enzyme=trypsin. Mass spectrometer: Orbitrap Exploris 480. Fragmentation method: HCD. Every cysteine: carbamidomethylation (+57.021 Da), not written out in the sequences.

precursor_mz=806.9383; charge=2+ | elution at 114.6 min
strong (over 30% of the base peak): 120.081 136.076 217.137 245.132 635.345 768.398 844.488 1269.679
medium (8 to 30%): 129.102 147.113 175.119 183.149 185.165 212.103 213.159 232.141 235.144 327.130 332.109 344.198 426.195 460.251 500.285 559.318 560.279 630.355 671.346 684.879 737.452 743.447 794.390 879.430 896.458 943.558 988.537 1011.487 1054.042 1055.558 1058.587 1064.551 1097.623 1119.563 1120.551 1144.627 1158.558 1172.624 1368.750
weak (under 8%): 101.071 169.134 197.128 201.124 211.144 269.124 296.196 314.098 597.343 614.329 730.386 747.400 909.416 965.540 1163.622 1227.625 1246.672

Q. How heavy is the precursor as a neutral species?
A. 1611.862 Da, i.e. (m/z − 1.00728) × 2.

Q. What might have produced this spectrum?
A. {"MIVPNDVTIAVIDGR": "confident, 99%"}

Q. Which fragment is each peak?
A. y12 1269.679 | b2 245.132 | a2 217.137 | y12(2+) 635.345 | y8 844.488 | y6 630.355 | y1 175.119 | PND internal 327.130 | VPND internal 426.195 | y2 232.141 | PN internal 212.103 | y7 743.447 | y11 1172.624 | y9 943.558 | y10 1058.587 | b3 344.198 | IV internal 213.159 | IV-28 internal 185.165 | y4 460.251 | y13(2+) 684.879 | y13 1368.750 | y5 559.318 | VP internal 197.128 | VT internal 201.124 | VP-28 internal 169.134